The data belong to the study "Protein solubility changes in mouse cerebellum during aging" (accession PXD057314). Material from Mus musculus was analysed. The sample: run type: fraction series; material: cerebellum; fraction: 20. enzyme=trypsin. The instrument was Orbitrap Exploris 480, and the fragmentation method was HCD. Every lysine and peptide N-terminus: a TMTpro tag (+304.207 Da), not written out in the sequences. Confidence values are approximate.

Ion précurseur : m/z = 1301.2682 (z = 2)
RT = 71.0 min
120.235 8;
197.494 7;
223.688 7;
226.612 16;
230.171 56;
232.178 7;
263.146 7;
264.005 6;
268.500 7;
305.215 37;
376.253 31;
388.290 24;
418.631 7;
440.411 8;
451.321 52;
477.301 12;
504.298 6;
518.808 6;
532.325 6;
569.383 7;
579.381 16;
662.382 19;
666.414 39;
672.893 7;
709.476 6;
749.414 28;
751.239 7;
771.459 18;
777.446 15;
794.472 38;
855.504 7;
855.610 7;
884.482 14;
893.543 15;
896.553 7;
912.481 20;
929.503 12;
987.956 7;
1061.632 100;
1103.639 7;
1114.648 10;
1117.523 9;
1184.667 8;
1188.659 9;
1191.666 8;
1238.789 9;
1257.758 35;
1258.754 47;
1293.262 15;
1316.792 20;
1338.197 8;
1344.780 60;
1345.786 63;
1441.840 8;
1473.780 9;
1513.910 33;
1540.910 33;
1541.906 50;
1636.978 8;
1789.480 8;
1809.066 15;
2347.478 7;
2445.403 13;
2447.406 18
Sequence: ATGQSYKPVPAVQSQK - near certain, 99%
Formula: C98[13C]21H196N24[15N]6O33; Share of listed intensity explained: 62%; Backbone bonds with an ion: 13 of 15; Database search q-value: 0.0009; From protein: Calcium-dependent secretion activator 2 (Cadps2, Q8BYR5); Location: 592-607
Peak assignments: 305.215 intact tag | 376.253 b1 | 451.321 y1 | 477.301 b2 | 579.381 y2 | 662.382 b4 | 666.414 y3 | 749.414 b5 | 777.446 y4-NH3 | 794.472 y4 | 884.482 a6 | 893.543 y5 | 912.481 b6 | 1061.632 y7 | 1257.758 y9 | 1258.754 y9 isotope | 1316.792 a7 | 1344.780 b7 | 1345.786 b7 isotope | 1441.840 b8 | 1540.910 b9 | 1541.906 b9 isotope